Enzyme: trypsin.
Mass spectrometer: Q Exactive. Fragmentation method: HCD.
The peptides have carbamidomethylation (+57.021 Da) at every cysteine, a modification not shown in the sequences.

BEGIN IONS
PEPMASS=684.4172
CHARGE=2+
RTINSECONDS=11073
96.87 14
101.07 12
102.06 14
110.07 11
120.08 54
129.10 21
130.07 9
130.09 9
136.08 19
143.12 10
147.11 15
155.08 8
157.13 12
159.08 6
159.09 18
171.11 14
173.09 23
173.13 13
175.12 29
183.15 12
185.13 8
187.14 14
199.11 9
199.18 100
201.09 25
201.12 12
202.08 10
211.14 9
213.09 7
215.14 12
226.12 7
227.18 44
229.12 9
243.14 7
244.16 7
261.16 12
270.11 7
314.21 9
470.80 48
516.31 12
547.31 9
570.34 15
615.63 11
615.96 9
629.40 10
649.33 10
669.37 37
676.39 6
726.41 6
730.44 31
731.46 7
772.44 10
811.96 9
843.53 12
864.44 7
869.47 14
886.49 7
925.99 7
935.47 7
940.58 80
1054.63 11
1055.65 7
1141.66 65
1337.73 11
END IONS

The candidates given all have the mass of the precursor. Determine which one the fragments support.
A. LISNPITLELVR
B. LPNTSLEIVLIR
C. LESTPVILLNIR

Option A: LISNPITLELVR.

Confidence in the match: confident, 99%
Assignments:
  199.18 a2
  940.58 y8
  1141.66 y10
  470.80 y8^2
  227.18 b2
  730.44 y6
  175.12 y1
  187.14 int(IT-CO)
  102.06 Imm-E
  173.13 int(IS-CO)
  183.15 int(PI-CO)
  215.14 int(IT)
  516.31 y4
  201.12 int(IS)
  843.53 y7
  1054.63 y9
  202.08 int(SN)
  629.40 y5
  211.14 int(PI)
  314.21 b3
  243.14 int(LE)